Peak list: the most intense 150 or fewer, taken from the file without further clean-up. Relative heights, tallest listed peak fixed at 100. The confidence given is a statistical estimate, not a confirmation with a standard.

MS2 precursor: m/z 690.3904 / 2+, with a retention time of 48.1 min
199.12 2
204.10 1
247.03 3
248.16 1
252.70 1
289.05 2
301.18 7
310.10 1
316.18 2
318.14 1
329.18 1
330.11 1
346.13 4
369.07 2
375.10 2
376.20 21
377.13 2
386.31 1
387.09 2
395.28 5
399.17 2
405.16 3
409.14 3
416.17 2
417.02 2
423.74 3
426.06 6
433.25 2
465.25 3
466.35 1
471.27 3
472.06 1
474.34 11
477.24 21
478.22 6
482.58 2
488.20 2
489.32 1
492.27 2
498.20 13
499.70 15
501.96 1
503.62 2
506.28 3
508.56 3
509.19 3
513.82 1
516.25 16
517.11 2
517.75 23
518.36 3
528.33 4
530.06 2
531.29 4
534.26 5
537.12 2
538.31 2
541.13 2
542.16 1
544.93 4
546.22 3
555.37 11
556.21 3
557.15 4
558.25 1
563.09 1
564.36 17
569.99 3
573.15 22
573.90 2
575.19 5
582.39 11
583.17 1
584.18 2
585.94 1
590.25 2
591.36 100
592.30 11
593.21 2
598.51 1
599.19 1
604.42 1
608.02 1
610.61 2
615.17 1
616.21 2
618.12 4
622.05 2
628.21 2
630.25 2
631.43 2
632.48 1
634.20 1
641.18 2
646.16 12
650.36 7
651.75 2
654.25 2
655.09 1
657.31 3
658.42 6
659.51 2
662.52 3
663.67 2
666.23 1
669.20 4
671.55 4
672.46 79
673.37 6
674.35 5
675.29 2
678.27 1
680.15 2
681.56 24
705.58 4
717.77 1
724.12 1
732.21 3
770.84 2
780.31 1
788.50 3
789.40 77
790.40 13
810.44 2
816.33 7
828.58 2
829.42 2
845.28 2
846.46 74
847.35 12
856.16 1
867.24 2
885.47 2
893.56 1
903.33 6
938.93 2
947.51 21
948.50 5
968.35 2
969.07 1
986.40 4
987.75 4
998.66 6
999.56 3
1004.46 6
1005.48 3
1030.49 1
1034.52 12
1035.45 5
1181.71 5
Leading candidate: VVFSTGPQSTK[+229.1629]
P(correct): 0.99
Modified residues: a TMT 6/10/11-plex tag on K11; Calculated monoisotopic mass: 1378.7659 Da; Matched intensity: 55%; Bonds covered: 7 of 10; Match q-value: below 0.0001; Protein: Protein arginine N-methyltransferase 3 (PRMT3, O60678); Residues: 467-477
Peak identities: b3 = 346.13, y1 = 376.20, y1 iso1 = 377.13, a4 = 405.16, b4 = 433.25, y7^2 = 474.34, y2 = 477.24, y2 iso1 = 478.22, a5 = 506.28, b5-18 = 516.25, b5-18 iso1 = 517.11, y8^2 = 517.75, b5 = 534.26, y3 = 564.36, y9-18^2 = 582.39, b6 or y9^2 = 591.36, precursor-18^2 = 681.56, y5 = 789.40, y5 iso1 = 790.40, b8 = 816.33, y6-17 = 829.42, y6 = 846.46, y6 iso1 = 847.35, b9 = 903.33, y7 = 947.51, y7 iso1 = 948.50, b10-18 = 986.40, b10 = 1004.46, b10 iso1 = 1005.48, y8 = 1034.52, y8 iso1 = 1035.45

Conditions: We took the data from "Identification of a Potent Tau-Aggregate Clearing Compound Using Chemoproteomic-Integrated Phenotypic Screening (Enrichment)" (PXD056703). Taxon: Homo sapiens. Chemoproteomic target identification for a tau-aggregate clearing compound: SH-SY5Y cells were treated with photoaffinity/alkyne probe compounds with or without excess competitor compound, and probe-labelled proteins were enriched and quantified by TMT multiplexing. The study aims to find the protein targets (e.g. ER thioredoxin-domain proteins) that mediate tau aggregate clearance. Sample conditions: strain: SH-SY5Y; material: cell lysate; extract: streptavidin enrichment of probe-labelled proteins. Enzyme: trypsin. Fragment spectra were generated by CID and measured on Orbitrap Fusion Lumos. Fragments were measured at unit resolution, so match them within 0.5 m/z.